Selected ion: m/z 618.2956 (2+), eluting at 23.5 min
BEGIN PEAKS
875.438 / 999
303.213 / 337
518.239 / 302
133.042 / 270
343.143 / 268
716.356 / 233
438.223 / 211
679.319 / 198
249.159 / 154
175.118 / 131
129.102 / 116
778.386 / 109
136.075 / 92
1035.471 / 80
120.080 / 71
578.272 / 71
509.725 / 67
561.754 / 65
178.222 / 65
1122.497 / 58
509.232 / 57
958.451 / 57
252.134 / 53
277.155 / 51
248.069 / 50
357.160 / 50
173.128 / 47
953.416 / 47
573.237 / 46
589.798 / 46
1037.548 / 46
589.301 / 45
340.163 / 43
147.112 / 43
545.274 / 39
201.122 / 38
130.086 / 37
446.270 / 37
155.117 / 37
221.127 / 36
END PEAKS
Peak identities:
| m/z | ion |
|---|---|
| 133.042 | imm(C(cam)) |
| 173.128 | a2 |
| 175.118 | y1 |
| 201.122 | b2 |
| 248.069 | int SC[Carbamidomethyl] |
| 303.213 | y2 |
| 340.163 | y5++ |
| 343.143 | b3-H2O |
| 357.160 | int C[Carbamidomethyl]PV |
| 438.223 | y7++ |
| 509.232 | y8-H2O++ |
| 509.725 | y8-NH3++ |
| 518.239 | y8++ |
| 561.754 | y9++ |
| 578.272 | y4 |
| 679.319 | y5 |
| 778.386 | y6 |
| 875.438 | y7 |
| 1035.471 | y8 |
| 1122.497 | y9 |
Shortlist:
1) LSC[Carbamidomethyl]PVTC[Carbamidomethyl]DKR 0.99
Intensity explained: 72%
Bond coverage: 8 of 9
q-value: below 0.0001
Residues whose order the peaks leave open: C7-D8

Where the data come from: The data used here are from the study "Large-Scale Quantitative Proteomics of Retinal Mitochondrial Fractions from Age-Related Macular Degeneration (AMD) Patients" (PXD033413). The sample originates from Homo sapiens. Experimental condition: material: retinal pigment epithelium, organelle-enriched fraction; clinical group: early AMD (Minnesota Grading System stage 2). Protease: trypsin. Source instrument: Orbitrap Fusion Lumos.